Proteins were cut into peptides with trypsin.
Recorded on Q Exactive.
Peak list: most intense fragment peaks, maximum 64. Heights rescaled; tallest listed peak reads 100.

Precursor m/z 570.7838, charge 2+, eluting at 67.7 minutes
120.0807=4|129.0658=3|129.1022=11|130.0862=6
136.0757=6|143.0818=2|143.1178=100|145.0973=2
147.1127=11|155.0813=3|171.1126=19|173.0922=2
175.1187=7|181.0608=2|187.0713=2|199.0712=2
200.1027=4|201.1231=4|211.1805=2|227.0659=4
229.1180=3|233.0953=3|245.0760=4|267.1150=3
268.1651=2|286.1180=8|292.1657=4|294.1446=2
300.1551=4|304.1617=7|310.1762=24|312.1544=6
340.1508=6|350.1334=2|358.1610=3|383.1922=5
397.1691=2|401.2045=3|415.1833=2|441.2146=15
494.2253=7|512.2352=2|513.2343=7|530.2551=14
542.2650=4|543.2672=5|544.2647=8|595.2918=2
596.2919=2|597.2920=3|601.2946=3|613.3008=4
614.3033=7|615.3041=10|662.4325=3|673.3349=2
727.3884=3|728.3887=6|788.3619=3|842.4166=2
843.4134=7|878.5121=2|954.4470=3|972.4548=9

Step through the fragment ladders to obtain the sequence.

With m/z 570.7838 and charge 2+, the precursor has a neutral mass of 1139.553 Da.

y ions, from the C-terminus, starting at water plus a proton (19.018):
y1 147.1127: +128.0949 = K
y2 310.1762: +163.0635 = Y
y3 441.2146: +131.0384 = M
y4 542.2650: +101.0504 = T
y5 613.3008: +71.0358 = A
Beyond the last y ion, up to the whole peptide (MH+): 527.26 = a gap (residues unknown)

b-ion ladder, read starting at the N-terminus, from a single proton (1.007):
b2 171.1126: +170.1053 = a gap (could be A + V, or G + L/I, in either order)
b3 300.1551: +129.0425 = E
b4 415.1833: +115.0282 = D

Given the precursor mass, the b ion at 415.1833 and the y ion at 613.3008 break bonds that are 113.08 apart: L/I

These singly charged ions give only part of the sequence: {170.1053}EDLATMYK. Read L as L or I.

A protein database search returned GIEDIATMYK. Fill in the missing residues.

Gap 170.1053 -> GI (170.106)
The whole peptide comes to 1139.553 Da, against 1139.553 measured.

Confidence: 99%
Assigned peaks: 147.1127 = y1 +K, 310.1762 = y2 +Y, 441.2146 = y3 +M, 542.2650 = y4 +T, 613.3008 = y5 +A, 171.1126 = b2 +GI, 300.1551 = b3 +E, 415.1833 = b4 +D, 129.1022 = y1-H2O, 130.0862 = y1-NH3, 292.1657 = y2-H2O, 595.2918 = y5-H2O, 397.1691 = b4-H2O, 143.1178 = a2, 145.0973 = int AT-CO, 155.0813 = int AT-H2O, 173.0922 = int AT, 201.1231 = int DI-CO, 227.0659 = int ED-H2O, 229.1180 = int DI, 233.0953 = int TM, 245.0760 = int ED, 340.1508 = int IED-H2O, 358.1610 = int IED, 401.2045 = int DIAT, 136.0757 = Imm-Y